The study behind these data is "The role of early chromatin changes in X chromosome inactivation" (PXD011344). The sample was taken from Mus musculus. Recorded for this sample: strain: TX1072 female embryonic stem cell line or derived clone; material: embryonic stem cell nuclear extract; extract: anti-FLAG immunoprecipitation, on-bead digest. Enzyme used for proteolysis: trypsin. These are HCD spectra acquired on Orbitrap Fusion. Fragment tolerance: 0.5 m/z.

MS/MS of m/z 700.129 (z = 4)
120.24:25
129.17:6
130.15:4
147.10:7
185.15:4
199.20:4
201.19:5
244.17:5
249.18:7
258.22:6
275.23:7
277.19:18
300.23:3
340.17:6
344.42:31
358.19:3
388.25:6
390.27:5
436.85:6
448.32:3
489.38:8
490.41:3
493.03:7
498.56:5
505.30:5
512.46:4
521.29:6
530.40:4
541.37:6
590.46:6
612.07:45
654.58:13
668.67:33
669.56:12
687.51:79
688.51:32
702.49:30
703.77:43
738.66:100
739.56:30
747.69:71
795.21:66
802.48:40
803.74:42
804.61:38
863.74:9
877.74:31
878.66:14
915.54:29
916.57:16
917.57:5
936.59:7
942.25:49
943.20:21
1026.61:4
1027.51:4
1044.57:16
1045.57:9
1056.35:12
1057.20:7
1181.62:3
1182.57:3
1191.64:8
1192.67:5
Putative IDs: {"YRLVAVPHGNDIASLFELDPTTLQK": "99%"}
Mods: none
Protein: Inositol 1,4,5-trisphosphate-gated calcium channel ITPR3 (Itpr3, P70227)
Location: 352-376
Order taken from the database: Y1-V6, P7-H8, G9-D11
Ions assigned:
120.24	imm(F)
129.17	y1-18
147.10	y1
258.22	y2-17
275.23	y2
344.42	y6^2+
388.25	y3
489.38	y4
490.41	y4 isotope
590.46	y5
612.07	b11^2+
668.67	b12^2+
687.51	y6
688.51	y6 isotope
702.49	b6
703.77	b13^2+
738.66	b14-18^2+
747.69	b14^2+
795.21	b15-18^2+
802.48	y7
877.74	b16^2+
915.54	y8
916.57	y8 isotope
936.59	b8
942.25	b17^2+
1026.61	y9-18
1027.51	y9-17
1044.57	y9
1045.57	y9 isotope
1056.35	b19^2+
1191.64	y10
1192.67	y10 isotope